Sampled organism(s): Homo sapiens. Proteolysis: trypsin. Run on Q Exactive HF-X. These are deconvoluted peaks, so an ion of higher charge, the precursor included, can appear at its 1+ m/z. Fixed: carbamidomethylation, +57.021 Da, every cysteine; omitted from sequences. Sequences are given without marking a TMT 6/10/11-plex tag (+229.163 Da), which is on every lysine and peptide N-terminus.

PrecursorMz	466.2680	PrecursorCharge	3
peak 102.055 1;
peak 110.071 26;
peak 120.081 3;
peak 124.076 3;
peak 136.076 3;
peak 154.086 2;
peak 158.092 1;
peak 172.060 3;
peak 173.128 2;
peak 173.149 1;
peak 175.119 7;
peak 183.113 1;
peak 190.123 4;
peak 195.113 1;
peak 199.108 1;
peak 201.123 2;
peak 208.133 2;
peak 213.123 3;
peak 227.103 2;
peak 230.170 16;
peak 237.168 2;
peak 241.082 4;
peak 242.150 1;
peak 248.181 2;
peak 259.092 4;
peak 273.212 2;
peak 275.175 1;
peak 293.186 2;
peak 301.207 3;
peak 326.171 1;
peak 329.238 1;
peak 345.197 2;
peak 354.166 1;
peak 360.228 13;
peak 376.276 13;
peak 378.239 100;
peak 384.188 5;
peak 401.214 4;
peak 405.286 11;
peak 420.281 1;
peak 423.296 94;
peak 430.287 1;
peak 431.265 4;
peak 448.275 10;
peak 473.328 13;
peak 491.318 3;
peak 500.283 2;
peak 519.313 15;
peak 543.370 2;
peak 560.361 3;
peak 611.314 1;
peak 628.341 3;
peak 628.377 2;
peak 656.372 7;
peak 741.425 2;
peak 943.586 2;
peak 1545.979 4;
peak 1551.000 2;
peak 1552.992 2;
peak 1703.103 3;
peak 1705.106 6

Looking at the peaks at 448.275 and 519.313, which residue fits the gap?
Measured gap 71.038 versus residue mass 71.037: a match to alanine (A).

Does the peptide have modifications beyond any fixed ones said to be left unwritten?
No, none to report.

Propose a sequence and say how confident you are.
AFAHLQVPER - 99%

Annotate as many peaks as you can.
102.055 imm(E), 110.071 imm(H), 120.081 imm(F), 158.092 y1-NH3, 175.119 y1, 230.170 intact tag, 273.212 a1, 301.207 b1, 326.171 int VPE, 384.188 y3-NH3, 401.214 y3, 420.281 a2, 448.275 b2, 491.318 a3, 500.283 y4, 519.313 b3, 611.314 y5-NH3, 628.341 y5, 628.377 a4, 656.372 b4, 741.425 y6

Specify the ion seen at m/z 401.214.
m/z 401.214 represents y3, namely the last 3 residues (PER), charge 1+.

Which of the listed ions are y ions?
y1, y3, y4, y5 and y6.